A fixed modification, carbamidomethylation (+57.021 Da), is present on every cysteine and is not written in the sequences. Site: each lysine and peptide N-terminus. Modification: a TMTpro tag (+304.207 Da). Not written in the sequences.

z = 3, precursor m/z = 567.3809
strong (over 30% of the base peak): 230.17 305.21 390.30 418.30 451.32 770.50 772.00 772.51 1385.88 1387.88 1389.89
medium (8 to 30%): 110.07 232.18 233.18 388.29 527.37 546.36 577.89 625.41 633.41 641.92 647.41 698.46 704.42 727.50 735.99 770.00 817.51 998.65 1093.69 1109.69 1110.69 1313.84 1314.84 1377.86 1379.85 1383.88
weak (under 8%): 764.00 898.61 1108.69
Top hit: IQTGLKK
Match confidence: very strong, 99%
Molecular formula: C59[13C]21H141N13[15N]6O19; Theoretical neutral mass: 1699.1178 Da; Mass error: +1.8 ppm; Intensity explained: 34%; Bond coverage: 6 of 6; Protein: Ras GTPase-activating-like protein IQGAP1 (IQGAP1, P46940); Residues: 1459-1465; Taxon: Homo sapiens; Precursor neutral mass: 1699.121 Da
Annotation: 451.32 y1, 527.37 y4^2, 577.89 y5^2, 641.92 y6^2, 418.30 b1, 546.36 b2, 647.41 b3, 704.42 b4, 817.51 b5, 625.41 b6^2, 633.41 y6-17^2, 390.30 a1, 305.21 cleaved tag

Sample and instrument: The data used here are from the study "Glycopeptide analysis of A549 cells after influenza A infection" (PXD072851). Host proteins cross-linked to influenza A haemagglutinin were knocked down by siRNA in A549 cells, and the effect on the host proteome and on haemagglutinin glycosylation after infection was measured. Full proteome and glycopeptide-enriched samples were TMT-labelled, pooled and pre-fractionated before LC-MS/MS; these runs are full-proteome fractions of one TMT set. Experimental condition: organism: Homo sapiens; influenza A virus; strain: A549; material: cells; fraction: F14. The proteins had been digested by trypsin. The method of fragmentation was HCD.